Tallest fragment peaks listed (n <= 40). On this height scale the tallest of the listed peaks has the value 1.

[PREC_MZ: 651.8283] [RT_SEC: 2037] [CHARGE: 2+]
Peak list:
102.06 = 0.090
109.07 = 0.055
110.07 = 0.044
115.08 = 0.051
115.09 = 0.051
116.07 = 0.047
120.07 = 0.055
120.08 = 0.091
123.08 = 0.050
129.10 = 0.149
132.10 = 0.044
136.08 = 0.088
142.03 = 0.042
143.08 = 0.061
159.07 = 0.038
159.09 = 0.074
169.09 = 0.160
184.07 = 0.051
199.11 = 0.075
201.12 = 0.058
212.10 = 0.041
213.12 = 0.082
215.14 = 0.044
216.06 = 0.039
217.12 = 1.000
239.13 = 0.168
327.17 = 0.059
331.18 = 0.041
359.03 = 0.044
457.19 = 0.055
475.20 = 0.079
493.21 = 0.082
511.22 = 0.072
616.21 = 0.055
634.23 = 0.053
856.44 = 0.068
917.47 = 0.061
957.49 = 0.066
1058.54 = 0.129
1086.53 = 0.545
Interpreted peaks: y1-H2O+ (102.06), a2+ (115.09), y1+ (120.07), b2+ (143.08), Imm-W (159.09), y2-H2O+ (199.11), internal-VT (201.12), y2+ (217.12), b9+ (856.44), y9+ (917.47), b10+ (957.49), a11+ (1058.54), b11+ (1086.53)
Matches:
* AAGWGRTGVTEPT (confidence 0.99)
Monoisotopic mass: 1301.6364 Da | Backbone bonds with an ion: 6 of 12 | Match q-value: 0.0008 | Protein match: Mast cell protease 4 (Mcpt4, P21812) | Location: 145-157 | Species: Mus musculus | Order not fixed by the main ion series: G3-W4, G5-V9

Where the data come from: Sample source (organism): Mus musculus. Heat-stabilized tissue extracted with 0.5% acetic acid or 6 M urea, 10 kDa MWCO filtration, C8 StageTips, no reduction/alkylation; nano-LC C18 160 min gradient on Q Exactive/QE HF, top6 HCD DDA. The sample: material: brain; strain: C57BL/KS; genotype: Lepr db/+; health: lean control; time: age 15 weeks. Which protease was used? None; the peptides were measured undigested. Fragmentation | HCD.